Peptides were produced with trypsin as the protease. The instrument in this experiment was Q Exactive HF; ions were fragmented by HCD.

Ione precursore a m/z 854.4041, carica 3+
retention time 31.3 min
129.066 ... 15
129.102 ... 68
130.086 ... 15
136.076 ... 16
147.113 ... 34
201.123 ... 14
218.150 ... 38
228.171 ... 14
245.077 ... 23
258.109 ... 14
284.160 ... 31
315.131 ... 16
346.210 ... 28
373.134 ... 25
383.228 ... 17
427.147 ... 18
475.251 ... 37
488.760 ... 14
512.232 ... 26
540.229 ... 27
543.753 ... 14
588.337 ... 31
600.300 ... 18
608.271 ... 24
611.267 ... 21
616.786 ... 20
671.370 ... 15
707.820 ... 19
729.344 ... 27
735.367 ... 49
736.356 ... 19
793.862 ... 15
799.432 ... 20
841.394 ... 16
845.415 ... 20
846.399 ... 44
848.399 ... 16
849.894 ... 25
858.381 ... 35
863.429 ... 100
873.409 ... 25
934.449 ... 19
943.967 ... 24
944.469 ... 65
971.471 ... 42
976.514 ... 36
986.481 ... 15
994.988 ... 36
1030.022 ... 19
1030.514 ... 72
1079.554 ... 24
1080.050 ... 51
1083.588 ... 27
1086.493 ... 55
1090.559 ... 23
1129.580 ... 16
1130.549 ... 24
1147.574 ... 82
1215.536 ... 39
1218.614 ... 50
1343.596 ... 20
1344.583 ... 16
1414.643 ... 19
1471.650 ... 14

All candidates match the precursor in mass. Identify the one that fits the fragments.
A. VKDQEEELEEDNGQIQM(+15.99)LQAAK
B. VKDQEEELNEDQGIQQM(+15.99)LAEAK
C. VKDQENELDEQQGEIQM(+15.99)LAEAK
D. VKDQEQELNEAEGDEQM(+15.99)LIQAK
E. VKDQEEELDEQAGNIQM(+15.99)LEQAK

Answer: E (VKDQEEELDEQAGNIQM(+15.99)LEQAK). Matching b and y ions: 8 for A, 8 for B, 4 for C, 7 for D and 26 for E.

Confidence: almost certain, 99%
Fragment assignments:
  147.113 y1
  218.150 y2
  346.210 y3
  475.251 y4
  588.337 y5
  735.367 y6
  863.429 y7
  976.514 y8
  488.760 y8++
  1090.559 y9
  1147.574 y10
  1218.614 y11
  228.171 b2
  600.300 b5
  729.344 b6
  858.381 b7
  971.471 b8
  1086.493 b9
  543.753 b9++
  1215.536 b10
  608.271 b10++
  1343.596 b11
  1414.643 b12
  707.820 b12++
  1471.650 b13
  849.894 b15++
  129.102 y1-H2O
  130.086 y1-NH3
  201.123 y2-NH3
  671.370 y6-CH4SO
  799.432 y7-CH4SO
  845.415 y7-H2O
  846.399 y7-NH3
  1129.580 y10-H2O
  1130.549 y10-NH3
  848.399 parent-H2O+++
  129.066 int(AG)
  245.077 int(DE)
  258.109 int(QE)
  373.134 int(DQE)